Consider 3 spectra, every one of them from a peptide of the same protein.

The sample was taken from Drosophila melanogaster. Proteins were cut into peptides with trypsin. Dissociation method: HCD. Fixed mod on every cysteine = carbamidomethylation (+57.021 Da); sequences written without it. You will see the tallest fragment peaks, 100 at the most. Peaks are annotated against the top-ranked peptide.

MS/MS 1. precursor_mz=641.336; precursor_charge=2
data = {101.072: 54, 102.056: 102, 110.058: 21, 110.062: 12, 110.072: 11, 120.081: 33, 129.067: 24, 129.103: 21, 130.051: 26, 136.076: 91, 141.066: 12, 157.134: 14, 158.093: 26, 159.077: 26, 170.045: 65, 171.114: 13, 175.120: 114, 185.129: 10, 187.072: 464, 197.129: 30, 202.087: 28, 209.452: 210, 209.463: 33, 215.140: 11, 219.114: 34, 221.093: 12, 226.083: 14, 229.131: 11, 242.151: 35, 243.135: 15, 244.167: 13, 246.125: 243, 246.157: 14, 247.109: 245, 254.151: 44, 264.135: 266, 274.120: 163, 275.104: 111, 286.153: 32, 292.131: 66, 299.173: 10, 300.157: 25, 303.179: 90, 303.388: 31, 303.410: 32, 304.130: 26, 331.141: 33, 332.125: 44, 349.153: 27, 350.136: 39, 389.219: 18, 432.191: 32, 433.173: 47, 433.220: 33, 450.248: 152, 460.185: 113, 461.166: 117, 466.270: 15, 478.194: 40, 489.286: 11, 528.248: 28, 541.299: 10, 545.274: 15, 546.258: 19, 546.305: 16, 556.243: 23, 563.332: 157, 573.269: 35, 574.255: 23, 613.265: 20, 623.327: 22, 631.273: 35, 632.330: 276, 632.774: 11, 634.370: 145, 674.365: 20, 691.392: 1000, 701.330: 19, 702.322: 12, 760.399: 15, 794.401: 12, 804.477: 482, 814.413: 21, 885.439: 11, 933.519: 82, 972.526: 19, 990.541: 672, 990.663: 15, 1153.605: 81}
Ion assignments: a1+ 101.072; E immonium 102.056; F immonium 120.081; int GA 129.067; Y immonium 136.076; int AL-CO 157.134; y1-NH3+ 158.093; int GE-CO 159.077; int IG 171.114; y1+ 175.120; int AL 185.129; int GE 187.072; int EI-CO 215.140; int YG 221.093; y2-NH3+ 229.131; int IGA 242.151; int EI 243.135; y2+ 246.157; a2+ 264.135; b2-H2O+ 274.120; b2-NH3+ 275.104; y3-NH3+ 286.153; b2+ 292.131; int GEI 300.157; y3+ 303.179; b3-H2O+ 331.141; b3-NH3+ 332.125; b3+ 349.153; int YGE 350.136; int GALF 389.219; y4-NH3+ 433.220; y4+ 450.248; b4-H2O+ 460.185; b4-NH3+ 461.166; b4+ 478.194; y5-NH3+ 546.305; y5+ 563.332; b5-H2O+ 573.269; b5-NH3+ 574.255; b6-NH3+ 631.273; prec-H2O++ 632.330; y6+ 634.370; y7-NH3+ 674.365; y7+ 691.392; b7-H2O+ 701.330; y8+ 804.477; b8-H2O+ 814.413; y9+ 933.519; y10-H2O+ 972.526; y10+ 990.541; y11+ 1153.605
Matches:
- QYGEIGALFGAR [very strong, 99%]

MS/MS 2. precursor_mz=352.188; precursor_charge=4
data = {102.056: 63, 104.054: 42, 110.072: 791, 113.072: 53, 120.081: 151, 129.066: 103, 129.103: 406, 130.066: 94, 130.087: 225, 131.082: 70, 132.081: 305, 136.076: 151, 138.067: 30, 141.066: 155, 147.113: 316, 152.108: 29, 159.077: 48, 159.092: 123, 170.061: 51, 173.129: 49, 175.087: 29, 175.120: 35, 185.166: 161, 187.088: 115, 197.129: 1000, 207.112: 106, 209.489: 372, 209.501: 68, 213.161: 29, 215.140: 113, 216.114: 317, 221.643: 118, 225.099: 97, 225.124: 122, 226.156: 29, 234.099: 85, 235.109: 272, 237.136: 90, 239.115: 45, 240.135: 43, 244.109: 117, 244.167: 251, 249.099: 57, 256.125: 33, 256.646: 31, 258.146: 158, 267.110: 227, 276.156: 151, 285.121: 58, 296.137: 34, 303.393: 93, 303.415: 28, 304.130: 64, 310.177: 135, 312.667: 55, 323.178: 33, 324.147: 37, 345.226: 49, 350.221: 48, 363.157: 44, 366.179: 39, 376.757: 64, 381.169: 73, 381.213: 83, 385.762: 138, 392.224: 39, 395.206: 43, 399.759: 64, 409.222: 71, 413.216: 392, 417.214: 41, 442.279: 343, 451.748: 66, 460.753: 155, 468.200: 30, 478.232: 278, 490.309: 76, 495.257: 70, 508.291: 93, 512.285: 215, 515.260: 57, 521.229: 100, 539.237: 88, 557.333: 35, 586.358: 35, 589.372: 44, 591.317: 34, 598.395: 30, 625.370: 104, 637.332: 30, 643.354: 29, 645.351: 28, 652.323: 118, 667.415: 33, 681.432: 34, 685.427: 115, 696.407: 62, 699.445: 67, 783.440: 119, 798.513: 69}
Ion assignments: a1+ 102.056; H immonium 110.072; y1-H2O+ 129.103; y1-NH3+ 130.087; y1+ 147.113; W immonium 159.092; y3++ 207.112; a2+ 215.140; b2-H2O+ 225.124; y4++ 256.646; y2-H2O+ 258.146; y2+ 276.156; int HSA 296.137; int LVH 350.221; int VHE 366.179; int GWH 381.169; y7++ 392.224; y3-H2O+ 395.206; int HSAL 409.222; y3+ 413.216; y8-H2O++ 451.748; y8++ 460.753; int GWHS 468.200; y4-NH3+ 495.257; y4+ 512.285; y5+ 625.370; y6+ 696.407; y7+ 783.440
Matches:
- ELGWHSALVHEK [very strong, 99%]
Apparently also in the isolation window: LKKLDTVINAYK/4 at m/z 352.22, with y2+ 310.177; y3+ 381.213; b5+ 598.395; b6+ 699.445; b7+ 798.513

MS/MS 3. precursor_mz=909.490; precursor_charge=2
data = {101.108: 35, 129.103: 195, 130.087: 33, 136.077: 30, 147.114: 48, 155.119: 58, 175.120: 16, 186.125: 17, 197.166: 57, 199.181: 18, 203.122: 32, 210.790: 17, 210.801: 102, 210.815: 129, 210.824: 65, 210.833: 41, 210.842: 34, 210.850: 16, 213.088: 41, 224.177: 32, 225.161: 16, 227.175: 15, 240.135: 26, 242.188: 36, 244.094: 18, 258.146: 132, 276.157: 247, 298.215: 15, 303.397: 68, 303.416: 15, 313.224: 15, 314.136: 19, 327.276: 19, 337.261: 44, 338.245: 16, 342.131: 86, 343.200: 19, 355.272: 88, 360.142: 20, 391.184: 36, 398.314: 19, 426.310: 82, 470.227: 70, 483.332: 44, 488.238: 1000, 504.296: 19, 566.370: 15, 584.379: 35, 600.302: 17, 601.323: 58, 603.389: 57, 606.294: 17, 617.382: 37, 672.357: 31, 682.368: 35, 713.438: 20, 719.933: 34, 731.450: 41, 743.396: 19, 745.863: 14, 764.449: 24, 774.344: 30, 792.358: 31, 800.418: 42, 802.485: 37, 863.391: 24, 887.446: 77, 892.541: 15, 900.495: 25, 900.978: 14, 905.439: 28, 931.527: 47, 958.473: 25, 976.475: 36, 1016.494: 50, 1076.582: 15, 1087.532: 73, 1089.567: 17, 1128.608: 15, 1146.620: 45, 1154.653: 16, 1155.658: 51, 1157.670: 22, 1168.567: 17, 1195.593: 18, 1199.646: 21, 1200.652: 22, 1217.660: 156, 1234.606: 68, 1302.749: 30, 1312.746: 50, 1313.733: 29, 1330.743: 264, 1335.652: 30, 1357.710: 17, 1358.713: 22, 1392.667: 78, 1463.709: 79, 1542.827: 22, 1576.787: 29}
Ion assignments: a1+ 101.108; y1-H2O+ 129.103; y1-NH3+ 130.087; y1+ 147.114; int LI-CO 199.181; int PD 213.088; b2-H2O+ 224.177; b2-NH3+ 225.161; int LI 227.175; b2+ 242.188; y2-H2O+ 258.146; y2+ 276.157; int LIA 298.215; a3+ 327.276; b3-H2O+ 337.261; b3-NH3+ 338.245; int PDE 342.131; int IAGT 343.200; b3+ 355.272; y3+ 391.184; a4+ 398.314; b4+ 426.310; y4-H2O+ 470.227; b5+ 483.332; y4+ 488.238; b6-H2O+ 566.370; b6+ 584.379; y5+ 601.323; y6+ 672.357; b7-H2O+ 713.438; b7+ 731.450; y7+ 743.396; y8+ 800.418; b8+ 802.485; y9+ 887.446; prec-NH3++ 900.978; b9+ 931.527; y10+ 1016.494; y11+ 1087.532; b12-H2O+ 1128.608; b12+ 1146.620; b13-H2O+ 1199.646; b13-H2O+ M+1 1200.652; b13+ 1217.660; y12+ 1234.606; a14+ 1302.749; b14+ 1330.743; y13+ 1335.652; y14+ 1392.667; y15+ 1463.709; b16+ 1542.827; y16+ 1576.787
Matches:
- KLIAGTFAESGAAIPDEK [very strong, 99%]

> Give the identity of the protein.
Rhythmically expressed gene 2 protein (Reg-2, Q94915).

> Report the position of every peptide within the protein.
QYGEIGALFGAR (28-39), KLIAGTFAESGAAIPDEK (79-96), ELGWHSALVHEK (213-224).

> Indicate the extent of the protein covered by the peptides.
A total of 42 of 260 residues (16%).